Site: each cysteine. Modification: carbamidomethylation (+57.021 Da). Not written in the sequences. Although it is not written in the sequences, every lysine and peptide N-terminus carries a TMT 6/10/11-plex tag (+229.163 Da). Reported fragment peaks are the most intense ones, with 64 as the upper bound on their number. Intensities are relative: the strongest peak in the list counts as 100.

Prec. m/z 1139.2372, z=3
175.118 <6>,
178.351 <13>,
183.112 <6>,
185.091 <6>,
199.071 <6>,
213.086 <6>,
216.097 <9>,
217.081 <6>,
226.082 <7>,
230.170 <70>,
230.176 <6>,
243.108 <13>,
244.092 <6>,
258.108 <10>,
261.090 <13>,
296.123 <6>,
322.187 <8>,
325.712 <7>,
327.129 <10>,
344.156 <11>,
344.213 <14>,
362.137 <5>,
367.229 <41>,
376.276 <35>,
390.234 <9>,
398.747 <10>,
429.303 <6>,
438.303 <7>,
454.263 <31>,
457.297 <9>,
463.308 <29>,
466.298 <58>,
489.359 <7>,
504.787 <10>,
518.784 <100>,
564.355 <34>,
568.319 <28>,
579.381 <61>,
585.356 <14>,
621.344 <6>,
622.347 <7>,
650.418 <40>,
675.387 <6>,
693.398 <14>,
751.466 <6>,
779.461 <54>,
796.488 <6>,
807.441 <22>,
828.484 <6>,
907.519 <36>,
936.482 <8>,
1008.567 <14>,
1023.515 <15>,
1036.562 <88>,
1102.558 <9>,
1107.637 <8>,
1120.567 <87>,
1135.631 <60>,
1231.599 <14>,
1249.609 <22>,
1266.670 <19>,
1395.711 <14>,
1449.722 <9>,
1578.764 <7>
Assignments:
185.091,PS internal
199.071,ES-H2O internal
216.097,TN internal
217.081,ES internal
226.082,EN-H2O internal
230.170,cleaved tag
243.108,NQ internal
244.092,EN internal
258.108,EQ internal
261.090,ME internal
325.712,b4++
344.156,TNQ internal
362.137,MET internal
367.229,b1
376.276,y1
390.234,b5++
438.303,a2
454.263,b6++
463.308,y2
466.298,b2
518.784,b7++
564.355,y3
568.319,b8++
579.381,b3
650.418,b4
675.387,y4-H2O
693.398,y4
751.466,a5
779.461,b5
807.441,y5
907.519,b6
936.482,y6
1008.567,a7
1023.515,y7
1036.562,b7
1102.558,y8-H2O
1107.637,a8
1120.567,y8
1135.631,b8
1231.599,y9-H2O
1249.609,y9
1266.670,b9
1395.711,b10
1449.722,y11
1578.764,y12
Putative peptide: HVIAEQEVMETNQVESIEPSENETSK (99%)
Calculated mass: 3414.6866 Da
Precursor mass error: +0.9 ppm
Matched intensity: 88%
Bond coverage: 21 of 25
Protein match: Pinin (Pnn, O35691)
Position in protein: 397-422
Organism: Mus musculus
Neutral mass: 3414.690 Da
Order taken from the database: T11-V14, S16-I17

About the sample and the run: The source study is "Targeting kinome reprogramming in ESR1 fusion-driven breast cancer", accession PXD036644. The study's record names Homo sapiens and Mus musculus. Sample details: material: patient-derived xenograft tumor; clinical group: ER-positive breast cancer; fraction: 05. Peptides were generated by digestion with trypsin. The instrument was LTQ Orbitrap, and the fragmentation method was HCD.